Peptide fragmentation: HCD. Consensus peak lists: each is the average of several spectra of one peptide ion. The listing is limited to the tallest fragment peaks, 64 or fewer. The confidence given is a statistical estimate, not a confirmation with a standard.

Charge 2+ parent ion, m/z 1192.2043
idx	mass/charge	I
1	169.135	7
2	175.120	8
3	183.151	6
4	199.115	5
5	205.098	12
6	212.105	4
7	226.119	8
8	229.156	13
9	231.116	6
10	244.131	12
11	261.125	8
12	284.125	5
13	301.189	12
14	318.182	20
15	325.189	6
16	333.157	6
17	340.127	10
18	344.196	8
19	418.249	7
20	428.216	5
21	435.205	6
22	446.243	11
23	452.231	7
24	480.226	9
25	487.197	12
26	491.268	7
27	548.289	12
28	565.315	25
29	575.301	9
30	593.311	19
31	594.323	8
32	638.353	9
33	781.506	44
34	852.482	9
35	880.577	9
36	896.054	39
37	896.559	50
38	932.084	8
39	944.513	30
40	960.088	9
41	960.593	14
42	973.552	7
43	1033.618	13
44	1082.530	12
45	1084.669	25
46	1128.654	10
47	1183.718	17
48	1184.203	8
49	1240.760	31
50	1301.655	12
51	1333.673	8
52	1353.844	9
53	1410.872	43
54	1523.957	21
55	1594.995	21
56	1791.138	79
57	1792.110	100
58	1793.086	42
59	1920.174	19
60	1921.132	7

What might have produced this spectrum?
GFLFGAPVALGLGVGFVPVRKPGK
How sure: high

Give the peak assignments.
205.098 b2 | 226.119 int. GAP | 301.189 y3 | 318.182 b3 | 325.189 int. GAPV | 344.196 int. FVP | 565.315 a6 | 575.301 b6-H2O | 593.311 b6 | 594.323 b6 13C | 781.506 y7 | 880.577 y8 | 896.054 y18++ | 896.559 y18++ 13C | 960.088 y20++ | 960.593 y20++ 13C | 973.552 b10 | 1033.618 y21++ | 1084.669 y10 | 1183.718 y11 | 1240.760 y12 | 1353.844 y13 | 1410.872 y14 | 1523.957 y15 | 1594.995 y16 | 1791.138 y18

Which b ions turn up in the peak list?
b2, b3, b6 and b10.

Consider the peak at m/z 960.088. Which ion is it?
For m/z 960.088, the assignment is y20++: the last 20 residues (GAPVALGLGVGFVPVRKPGK), charge 2+.